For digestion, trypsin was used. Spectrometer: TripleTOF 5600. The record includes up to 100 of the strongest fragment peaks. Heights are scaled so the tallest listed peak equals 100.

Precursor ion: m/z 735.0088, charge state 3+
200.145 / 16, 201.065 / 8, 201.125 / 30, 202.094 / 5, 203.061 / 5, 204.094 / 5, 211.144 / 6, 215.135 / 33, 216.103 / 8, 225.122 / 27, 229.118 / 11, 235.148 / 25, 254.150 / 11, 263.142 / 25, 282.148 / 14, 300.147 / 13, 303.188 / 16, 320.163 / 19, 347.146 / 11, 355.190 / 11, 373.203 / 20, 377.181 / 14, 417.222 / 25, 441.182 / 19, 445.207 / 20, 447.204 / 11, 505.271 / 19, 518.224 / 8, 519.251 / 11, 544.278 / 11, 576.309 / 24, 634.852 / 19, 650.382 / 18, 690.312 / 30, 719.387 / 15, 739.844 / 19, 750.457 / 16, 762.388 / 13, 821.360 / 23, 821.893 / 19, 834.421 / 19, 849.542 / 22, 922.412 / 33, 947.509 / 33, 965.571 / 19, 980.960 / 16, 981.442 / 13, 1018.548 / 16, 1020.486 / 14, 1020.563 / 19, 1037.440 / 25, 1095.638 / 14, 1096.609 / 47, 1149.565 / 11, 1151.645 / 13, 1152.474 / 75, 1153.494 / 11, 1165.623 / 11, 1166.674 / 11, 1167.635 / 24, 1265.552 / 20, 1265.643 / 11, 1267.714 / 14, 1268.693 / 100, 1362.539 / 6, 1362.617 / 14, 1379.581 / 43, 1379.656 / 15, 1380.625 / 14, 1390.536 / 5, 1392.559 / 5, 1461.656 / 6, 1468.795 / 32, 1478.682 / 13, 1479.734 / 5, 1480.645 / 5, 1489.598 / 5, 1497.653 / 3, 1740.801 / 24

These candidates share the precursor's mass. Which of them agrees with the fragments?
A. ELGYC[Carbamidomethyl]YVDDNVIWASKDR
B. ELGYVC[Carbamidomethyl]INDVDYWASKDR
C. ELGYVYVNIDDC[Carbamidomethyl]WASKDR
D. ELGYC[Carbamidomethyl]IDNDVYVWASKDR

ELGYVYVNIDDC[Carbamidomethyl]WASKDR, candidate C.

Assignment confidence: firm, 99%
Matched peaks: [(215.135, "a2"), (225.122, "b2-H2O"), (282.148, "b3-H2O"), (377.181, "internal-YVN"), (445.207, "b4-H2O"), (505.271, "y4"), (544.278, "b5-H2O"), (576.309, "y5"), (690.312, "y11++"), (739.844, "y12++"), (762.388, "y6"), (821.360, "y13++"), (922.412, "y7"), (980.960, "y16++"), (1037.440, "y8"), (1149.565, "b10-NH3"), (1152.474, "y9"), (1265.552, "y10"), (1379.581, "y11"), (1461.656, "y12-NH3"), (1478.682, "y12"), (1740.801, "y14")]